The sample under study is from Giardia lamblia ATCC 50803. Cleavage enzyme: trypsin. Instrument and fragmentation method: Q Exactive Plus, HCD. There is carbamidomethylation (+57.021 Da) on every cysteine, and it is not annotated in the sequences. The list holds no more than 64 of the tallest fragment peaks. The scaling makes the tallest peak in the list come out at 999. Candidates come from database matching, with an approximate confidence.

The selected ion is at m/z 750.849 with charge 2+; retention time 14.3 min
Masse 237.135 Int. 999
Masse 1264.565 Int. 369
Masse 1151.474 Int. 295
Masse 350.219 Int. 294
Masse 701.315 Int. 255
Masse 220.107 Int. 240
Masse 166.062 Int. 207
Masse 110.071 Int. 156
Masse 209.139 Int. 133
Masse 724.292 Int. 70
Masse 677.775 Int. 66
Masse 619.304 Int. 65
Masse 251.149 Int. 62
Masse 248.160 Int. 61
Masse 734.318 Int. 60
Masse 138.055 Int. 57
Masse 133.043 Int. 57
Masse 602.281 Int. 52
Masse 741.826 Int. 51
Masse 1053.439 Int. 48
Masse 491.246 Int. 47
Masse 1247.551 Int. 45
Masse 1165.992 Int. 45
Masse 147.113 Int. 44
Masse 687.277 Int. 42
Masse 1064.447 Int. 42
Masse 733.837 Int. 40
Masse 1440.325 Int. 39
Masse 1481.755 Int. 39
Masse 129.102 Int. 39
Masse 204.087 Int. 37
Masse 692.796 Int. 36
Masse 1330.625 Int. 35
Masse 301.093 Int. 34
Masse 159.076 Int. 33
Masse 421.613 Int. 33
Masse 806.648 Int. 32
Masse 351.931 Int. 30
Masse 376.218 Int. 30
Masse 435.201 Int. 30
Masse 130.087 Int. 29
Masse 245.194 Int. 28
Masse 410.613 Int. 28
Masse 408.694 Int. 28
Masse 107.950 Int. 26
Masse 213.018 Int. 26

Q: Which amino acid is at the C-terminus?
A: K = lysine.

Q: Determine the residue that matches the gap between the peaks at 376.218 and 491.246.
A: Between the peaks lies a gap of 115.028, matching aspartate (D), for which the residue mass is 115.027.

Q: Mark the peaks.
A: y1+ +K = 147.113; y2+ +T = 248.160; y3+ +Q = 376.218; y4+ +D = 491.246; y5+ +Q = 619.304; y9+ = 1064.447; y10+ +S = 1151.474; y11+ +L = 1264.565; y12++ +H = 701.315; b2+ +VH = 237.135; b3+ +L = 350.219; y1-H2O+ = 129.102; y1-NH3+ = 130.087; y5-NH3+ = 602.281; y12-NH3++ = 692.796; a2+ = 209.139; HL internal = 251.149; imm(H) = 110.071

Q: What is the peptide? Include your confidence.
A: VHLSNTDDQDQTK
Confidence: 0.99

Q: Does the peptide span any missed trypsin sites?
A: The peptide contains none.

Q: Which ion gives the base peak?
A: Ion: b2+. m/z: 237.135. Corresponds to the first 2 residues (VH), charge 1+.

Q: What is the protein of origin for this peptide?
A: Uncharacterized protein (GL50803_0016768, A8BEI4, Giardia intestinalis), residues 2047 to 2059.

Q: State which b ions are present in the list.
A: b2 and b3.